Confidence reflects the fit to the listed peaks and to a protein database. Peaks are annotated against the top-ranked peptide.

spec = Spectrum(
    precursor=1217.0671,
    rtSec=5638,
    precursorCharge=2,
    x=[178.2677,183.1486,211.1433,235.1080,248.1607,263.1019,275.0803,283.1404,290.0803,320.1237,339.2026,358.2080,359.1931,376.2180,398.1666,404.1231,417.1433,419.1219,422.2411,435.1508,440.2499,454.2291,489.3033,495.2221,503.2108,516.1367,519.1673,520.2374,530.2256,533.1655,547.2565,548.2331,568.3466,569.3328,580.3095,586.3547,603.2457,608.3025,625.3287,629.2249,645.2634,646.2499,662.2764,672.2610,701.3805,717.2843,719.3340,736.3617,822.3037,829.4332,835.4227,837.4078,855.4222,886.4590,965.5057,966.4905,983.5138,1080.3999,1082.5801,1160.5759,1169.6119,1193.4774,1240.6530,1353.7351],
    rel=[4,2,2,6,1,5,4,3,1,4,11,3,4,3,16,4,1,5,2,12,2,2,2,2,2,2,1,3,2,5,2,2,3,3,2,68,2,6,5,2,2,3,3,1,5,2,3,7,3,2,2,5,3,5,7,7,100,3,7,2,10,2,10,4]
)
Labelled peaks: 983.5138 y9 | 586.3547 y5 | 398.1666 PGQD internal | 435.1508 b4 | 339.2026 PLQ internal | 1169.6119 y11 | 1240.6530 y12 | 966.4905 y9-NH3 | 965.5057 y9-H2O | 1082.5801 y10 | 235.1080 a2 | 608.3025 PGQDPL internal | 263.1019 b2 | 886.4590 y8 | 533.1655 NC[+57.0215]EE internal | 419.1219 C[+57.0215]EE internal | 701.3805 y6 | 359.1931 y3-NH3 | 1353.7351 y13 | 320.1237 b3 | 275.0803 NC[+57.0215] internal | 404.1231 NC[+57.0215]E internal | 1080.3999 b9 | 568.3466 y5-H2O | 376.2180 y3 | 520.2374 a5 | 662.2764 b6 | 569.3328 y5-NH3 | 358.2080 y3-H2O | 283.1404 PGQ internal | 822.3037 b7 | 440.2499 PLQT internal | 489.3033 y4 | 454.2291 QDPL internal | 1193.4774 b10 | 548.2331 b5 | 211.1433 PL internal | 530.2256 b5-H2O | 183.1486 PL-CO internal | 829.4332 y7 | 495.2221 PGQDP internal | 417.1433 b4-H2O | 290.0803 C[+57.0215]E internal | 248.1607 y2
What it could be:
* DFGDINC[+57.0215]EELASVPGQDPLQTK: 0.99
PTMs: carbamidomethylation on C7
Formula: C103H161N27O39S
Mass error: +1.3 ppm
Intensity explained: 87%

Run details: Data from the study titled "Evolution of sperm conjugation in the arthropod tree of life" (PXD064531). Proteolytic enzyme: trypsin. Recorded on Orbitrap Fusion Lumos.